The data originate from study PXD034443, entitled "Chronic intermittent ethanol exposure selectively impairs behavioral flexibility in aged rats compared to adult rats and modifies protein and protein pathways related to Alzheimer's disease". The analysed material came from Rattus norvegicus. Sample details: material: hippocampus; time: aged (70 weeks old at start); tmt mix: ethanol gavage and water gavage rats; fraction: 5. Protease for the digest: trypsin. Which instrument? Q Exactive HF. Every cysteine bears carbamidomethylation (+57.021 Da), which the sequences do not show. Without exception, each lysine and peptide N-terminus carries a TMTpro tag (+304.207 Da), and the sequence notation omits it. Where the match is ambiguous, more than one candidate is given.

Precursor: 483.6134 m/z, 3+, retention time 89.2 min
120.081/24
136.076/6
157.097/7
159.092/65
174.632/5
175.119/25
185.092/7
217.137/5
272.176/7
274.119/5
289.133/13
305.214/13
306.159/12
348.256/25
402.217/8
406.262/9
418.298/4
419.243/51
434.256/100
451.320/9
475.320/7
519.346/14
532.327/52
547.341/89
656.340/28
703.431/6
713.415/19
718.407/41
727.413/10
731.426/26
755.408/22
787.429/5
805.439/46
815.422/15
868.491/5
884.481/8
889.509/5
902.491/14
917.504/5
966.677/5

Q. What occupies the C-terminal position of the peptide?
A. R (arginine).

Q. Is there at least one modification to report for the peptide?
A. No reportable modification.

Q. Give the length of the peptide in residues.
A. Residue count: 9.

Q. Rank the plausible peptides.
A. ELPSWILMR - 99%

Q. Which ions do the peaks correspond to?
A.
mz,ion
434.256,b(1)
547.341,b(2)
159.092,imm. W
532.327,y(4)
419.243,y(3)
805.439,y(6)
718.407,y(5)
731.426,b(4)
175.119,y(1)
713.415,b(4)-H2O
902.491,y(7)
519.346,a(2)
305.214,intact tag
289.133,y(2)-NH3
306.159,y(2)
406.262,a(1)
402.217,y(3)-NH3
884.481,y(7)-H2O
185.092,internal PS
157.097,internal PS-CO
703.431,a(4)
274.119,internal SW
889.509,a(5)
917.504,b(5)
787.429,y(6)-H2O

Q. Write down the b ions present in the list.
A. b1, b2, b4 and b5.

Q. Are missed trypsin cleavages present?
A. Zero missed sites.

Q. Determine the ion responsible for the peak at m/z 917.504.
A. Ion: b(5). m/z: 917.504. Corresponds to the first 5 residues (ELPSW), charge 1+.